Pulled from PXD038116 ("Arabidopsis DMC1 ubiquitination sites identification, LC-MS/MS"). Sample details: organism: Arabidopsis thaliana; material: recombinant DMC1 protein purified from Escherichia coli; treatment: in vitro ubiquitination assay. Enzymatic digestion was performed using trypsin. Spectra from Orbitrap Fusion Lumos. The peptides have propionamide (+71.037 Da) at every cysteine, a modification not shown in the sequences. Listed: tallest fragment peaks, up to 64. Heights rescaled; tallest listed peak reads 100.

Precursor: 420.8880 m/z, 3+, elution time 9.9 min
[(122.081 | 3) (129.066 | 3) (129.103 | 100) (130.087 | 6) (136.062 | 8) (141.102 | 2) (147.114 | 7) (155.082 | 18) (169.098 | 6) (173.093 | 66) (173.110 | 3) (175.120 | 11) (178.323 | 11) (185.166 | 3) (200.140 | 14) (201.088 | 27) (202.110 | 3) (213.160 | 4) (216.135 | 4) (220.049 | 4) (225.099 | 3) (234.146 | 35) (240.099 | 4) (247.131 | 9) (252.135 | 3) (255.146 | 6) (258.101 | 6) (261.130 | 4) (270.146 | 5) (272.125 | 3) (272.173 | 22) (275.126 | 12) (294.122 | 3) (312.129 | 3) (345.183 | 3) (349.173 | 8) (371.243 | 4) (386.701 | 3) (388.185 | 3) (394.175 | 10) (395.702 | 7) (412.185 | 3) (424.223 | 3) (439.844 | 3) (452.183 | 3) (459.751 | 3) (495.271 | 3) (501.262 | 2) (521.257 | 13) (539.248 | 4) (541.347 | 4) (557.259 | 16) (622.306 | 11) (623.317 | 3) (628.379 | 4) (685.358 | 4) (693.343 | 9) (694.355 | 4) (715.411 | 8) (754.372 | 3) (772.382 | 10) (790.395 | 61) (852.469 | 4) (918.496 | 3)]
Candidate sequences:
  AEAAKPATTADSK 0.99
Elemental formula: C52H89N15O21 | Calculated mass: 1259.6357 Da | Precursor mass error: +5.1 ppm | Explained intensity: 67% | Bond coverage: 10 of 12 | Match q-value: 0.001 | Precursor neutral mass: 1259.642 Da | Residues the ladder does not order: A1-E2, T9-A10
Matched peaks:
[(122.081 | 3)[?] (129.066 | 3)[?] (129.103 | 100)[y1-H2O] (130.087 | 6)[y1-NH3] (136.062 | 8)[?] (141.102 | 2)[int PA-CO] (147.114 | 7)[y1] (155.082 | 18)[?] (169.098 | 6)[int PA] (173.093 | 66)[a2] (173.110 | 3)[?] (175.120 | 11)[?] (178.323 | 11)[?] (185.166 | 3)[?] (200.140 | 14)[int AK] (201.088 | 27)[b2] (202.110 | 3)[?] (213.160 | 4)[?] (216.135 | 4)[y2-H2O] (220.049 | 4)[?] (225.099 | 3)[?] (234.146 | 35)[y2] (240.099 | 4)[?] (247.131 | 9)[?] (252.135 | 3)[int PAT-H2O] (255.146 | 6)[?] (258.101 | 6)[?] (261.130 | 4)[y5^2] (270.146 | 5)[int PAT] (272.125 | 3)[b3] (272.173 | 22)[?] (275.126 | 12)[?] (294.122 | 3)[?] (312.129 | 3)[?] (345.183 | 3)[?] (349.173 | 8)[y3] (371.243 | 4)[?] (386.701 | 3)[y8-H2O^2] (388.185 | 3)[?] (394.175 | 10)[?] (395.702 | 7)[y8^2] (412.185 | 3)[?] (424.223 | 3)[?] (439.844 | 3)[?] (452.183 | 3)[?] (459.751 | 3)[y9^2] (495.271 | 3)[y10^2] (501.262 | 2)[?] (521.257 | 13)[y5] (539.248 | 4)[?] (541.347 | 4)[?] (557.259 | 16)[int PATTAD] (622.306 | 11)[y6] (623.317 | 3)[?] (628.379 | 4)[?] (685.358 | 4)[?] (693.343 | 9)[y7] (694.355 | 4)[?] (715.411 | 8)[?] (754.372 | 3)[?] (772.382 | 10)[y8-H2O] (790.395 | 61)[y8] (852.469 | 4)[?] (918.496 | 3)[y9]]